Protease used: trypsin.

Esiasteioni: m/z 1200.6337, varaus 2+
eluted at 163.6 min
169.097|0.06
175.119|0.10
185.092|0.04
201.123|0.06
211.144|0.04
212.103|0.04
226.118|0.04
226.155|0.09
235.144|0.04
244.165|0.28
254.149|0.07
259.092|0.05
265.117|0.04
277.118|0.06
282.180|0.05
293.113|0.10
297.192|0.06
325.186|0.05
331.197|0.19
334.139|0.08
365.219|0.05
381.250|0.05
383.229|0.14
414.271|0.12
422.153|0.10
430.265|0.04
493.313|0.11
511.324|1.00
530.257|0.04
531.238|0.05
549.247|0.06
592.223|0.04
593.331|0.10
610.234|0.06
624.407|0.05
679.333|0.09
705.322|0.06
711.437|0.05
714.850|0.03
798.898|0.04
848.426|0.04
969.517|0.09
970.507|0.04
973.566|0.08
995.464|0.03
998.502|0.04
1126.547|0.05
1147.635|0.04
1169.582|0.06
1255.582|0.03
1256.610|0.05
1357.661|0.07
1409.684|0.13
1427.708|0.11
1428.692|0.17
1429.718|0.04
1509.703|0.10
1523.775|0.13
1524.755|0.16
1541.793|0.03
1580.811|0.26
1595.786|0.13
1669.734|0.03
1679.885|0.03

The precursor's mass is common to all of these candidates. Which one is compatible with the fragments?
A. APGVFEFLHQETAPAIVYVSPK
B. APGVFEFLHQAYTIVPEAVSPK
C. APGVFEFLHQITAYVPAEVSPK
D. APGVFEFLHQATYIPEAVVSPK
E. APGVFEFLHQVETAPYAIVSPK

APGVFEFLHQETAPAIVYVSPK, listed as A. b and y ions matched to peaks: 13 for A, 8 for B, 8 for C, 8 for D and 8 for E.

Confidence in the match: near certain
Explained peaks:
169.097	b2
226.118	b3
226.155	y2-H2O
244.165	y2
254.149	internal PGV
282.180	internal PAI
297.192	a4
325.186	b4
331.197	y3
381.250	internal PAIV
430.265	y4
530.257	internal PGVFE
593.331	y5
970.507	a9
973.566	y9
998.502	b9
1126.547	b10
1409.684	b13-H2O
1427.708	b13
1524.755	b14
1595.786	b15